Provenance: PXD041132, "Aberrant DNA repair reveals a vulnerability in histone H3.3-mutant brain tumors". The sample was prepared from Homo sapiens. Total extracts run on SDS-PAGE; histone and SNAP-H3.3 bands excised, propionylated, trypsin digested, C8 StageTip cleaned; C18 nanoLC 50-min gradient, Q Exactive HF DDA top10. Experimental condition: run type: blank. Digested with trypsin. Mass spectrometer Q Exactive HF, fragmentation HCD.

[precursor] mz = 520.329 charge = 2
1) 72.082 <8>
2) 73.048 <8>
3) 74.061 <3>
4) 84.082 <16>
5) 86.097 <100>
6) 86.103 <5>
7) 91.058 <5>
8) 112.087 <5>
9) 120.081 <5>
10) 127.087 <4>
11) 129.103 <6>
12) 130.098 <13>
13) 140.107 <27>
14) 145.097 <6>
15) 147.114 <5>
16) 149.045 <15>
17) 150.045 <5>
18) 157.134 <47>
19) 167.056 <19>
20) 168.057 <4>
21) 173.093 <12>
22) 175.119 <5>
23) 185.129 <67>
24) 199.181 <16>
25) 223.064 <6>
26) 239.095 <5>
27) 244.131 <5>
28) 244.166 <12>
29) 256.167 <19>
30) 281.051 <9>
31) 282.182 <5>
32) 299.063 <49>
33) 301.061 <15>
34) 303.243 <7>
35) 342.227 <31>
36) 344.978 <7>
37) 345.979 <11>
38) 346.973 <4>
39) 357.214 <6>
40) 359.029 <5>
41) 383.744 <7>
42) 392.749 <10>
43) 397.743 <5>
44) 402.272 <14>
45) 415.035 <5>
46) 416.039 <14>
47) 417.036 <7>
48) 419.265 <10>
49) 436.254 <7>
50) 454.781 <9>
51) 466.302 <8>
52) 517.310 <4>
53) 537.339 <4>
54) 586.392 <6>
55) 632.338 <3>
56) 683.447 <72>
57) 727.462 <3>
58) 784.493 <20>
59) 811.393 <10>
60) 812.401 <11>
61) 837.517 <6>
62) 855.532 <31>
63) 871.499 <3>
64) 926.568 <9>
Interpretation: LAATPK(+56.03)K(+56.03)AK 0.90
Molecular formula: C48H86N12O13 | Theoretical neutral mass: 1038.6437 Da | Share of listed intensity explained: 61% | Cleavages seen: 7 of 8 | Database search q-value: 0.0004 | Protein match: Histone H1.0 (H1-0, P07305) | Residues: 150-158 | Protein's organism: Homo sapiens | Residues whose order the peaks leave open: K7-A8
Annotated peaks: 86.097 L/I immonium, 683.447 y5+, 185.129 b2+, 157.134 a2+, 342.227 y5++, 855.532 y7+, 784.493 y6+, 256.167 b3+, 84.082 K-NH3 immonium, 402.272 y3+, 173.093 internal AT, 392.749 y6++, 419.265 y7-H2O++, 926.568 y8+, 454.781 y8-H2O++, 466.302 internal PK(+56.03)K(+56.03), 383.744 y6-H2O++, 436.254 b5-H2O+, 129.103 y1-H2O+, 586.392 y4+, 357.214 b4+, 145.097 internal AT-CO, 837.517 y7-H2O+, 244.131 internal AAT, 282.182 internal PK(+56.03), 147.114 y1+, 537.339 internal PK(+56.03)K(+56.03)A, 74.061 T immonium